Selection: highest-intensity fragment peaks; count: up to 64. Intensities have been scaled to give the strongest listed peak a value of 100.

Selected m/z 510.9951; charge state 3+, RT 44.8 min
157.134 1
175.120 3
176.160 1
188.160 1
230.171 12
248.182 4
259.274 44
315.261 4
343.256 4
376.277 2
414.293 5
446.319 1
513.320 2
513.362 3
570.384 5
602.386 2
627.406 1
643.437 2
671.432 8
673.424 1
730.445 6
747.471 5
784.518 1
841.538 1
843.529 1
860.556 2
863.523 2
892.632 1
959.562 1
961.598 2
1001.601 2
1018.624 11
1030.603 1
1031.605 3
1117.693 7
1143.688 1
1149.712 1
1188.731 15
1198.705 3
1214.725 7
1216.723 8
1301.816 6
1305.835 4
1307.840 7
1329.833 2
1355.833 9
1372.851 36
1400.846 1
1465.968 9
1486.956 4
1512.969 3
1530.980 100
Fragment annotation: y1+ at 175.120, whole tag at 230.171, a1+ at 315.261, b1+ at 343.256, b2+ at 414.293, b3+ at 513.362, b4+ at 570.384, y3-NH3+ at 602.386, a5+ at 643.437, b5+ at 671.432, y4-NH3+ at 673.424, y5-NH3+ at 730.445, y5+ at 747.471, b6+ at 784.518, b7+ at 841.538, y6-NH3+ at 843.529, y6+ at 860.556, y7+ at 961.598, y8-NH3+ at 1001.601, y8+ at 1018.624, y9+ at 1117.693, y10+ at 1188.731, precursor+ at 1530.980
Peptide call: [TMT6plex]-LAVGTIGASK[TMT6plex]R
Confidence: 0.99
Next best: -
Mods: a TMT 6/10/11-plex tag on the N-terminus and a TMT 6/10/11-plex tag on K10 | Molecular formula: C62[13C]8H125N17[15N]2O18 | Calculated monoisotopic mass: 1529.9659 Da | Precursor mass error: -1.6 ppm | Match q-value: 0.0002 | Measured neutral mass: 1529.963 Da | Stretches of unproven order: A8-K10

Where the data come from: The sample was sourced from Bacillus subtilis PY79. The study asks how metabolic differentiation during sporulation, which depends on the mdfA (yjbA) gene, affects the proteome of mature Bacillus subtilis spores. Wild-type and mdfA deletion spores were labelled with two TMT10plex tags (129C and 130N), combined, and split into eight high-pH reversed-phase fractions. Conditions of this sample: strain: PY79; material: mature spores; extract: high pH reversed-phase peptide fraction; fraction: 8. The digestion used trypsin. Instrument: Orbitrap Fusion.